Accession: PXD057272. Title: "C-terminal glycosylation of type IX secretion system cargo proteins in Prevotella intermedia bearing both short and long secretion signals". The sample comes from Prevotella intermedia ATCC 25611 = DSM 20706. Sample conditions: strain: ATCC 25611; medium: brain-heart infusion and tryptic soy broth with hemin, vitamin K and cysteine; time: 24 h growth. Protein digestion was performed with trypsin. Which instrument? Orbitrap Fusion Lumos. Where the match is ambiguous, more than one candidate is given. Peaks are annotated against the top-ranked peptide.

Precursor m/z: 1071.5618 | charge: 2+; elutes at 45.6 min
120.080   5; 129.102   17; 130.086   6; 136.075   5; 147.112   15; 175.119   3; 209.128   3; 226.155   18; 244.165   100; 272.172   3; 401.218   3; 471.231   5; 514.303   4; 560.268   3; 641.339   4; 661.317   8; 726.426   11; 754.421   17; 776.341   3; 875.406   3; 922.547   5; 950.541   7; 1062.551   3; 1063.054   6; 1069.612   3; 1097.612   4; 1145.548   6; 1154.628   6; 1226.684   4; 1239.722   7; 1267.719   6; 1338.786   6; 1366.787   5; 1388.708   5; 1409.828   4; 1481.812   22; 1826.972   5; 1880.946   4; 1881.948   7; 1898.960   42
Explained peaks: 244.165 (y2); 1898.960 (b18); 1481.812 (b14); 226.155 (y2-H2O); 754.421 (b7); 129.102 (y1-H2O); 147.112 (y1); 726.426 (a7); 661.317 (y6); 1881.948 (b18-NH3); 1239.722 (a12); 950.541 (b9); 130.086 (y1-NH3); 1063.054 (prec-NH3 2+); 1338.786 (a13); 1267.719 (b12); 1154.628 (b11); 120.080 (immonium F); 471.231 (b4); 1388.708 (y13); 922.547 (a9); 1366.787 (b13); 1097.612 (b10); 514.303 (PVFGI internal); 641.339 (b6); 1880.946 (b18-H2O); 776.341 (y7); 1062.551 (prec-H2O 2+); 560.268 (y5); 1069.612 (a10); 401.218 (PVFG internal); 875.406 (y8)
Call: EANRLGIPVFGIVDTNSDPK - 99%
Modified residues: none; Theoretical neutral mass: 2141.1117 Da; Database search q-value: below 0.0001; Stretches of unproven order: E1-R4, L5-G6, P8-V9, N16-D18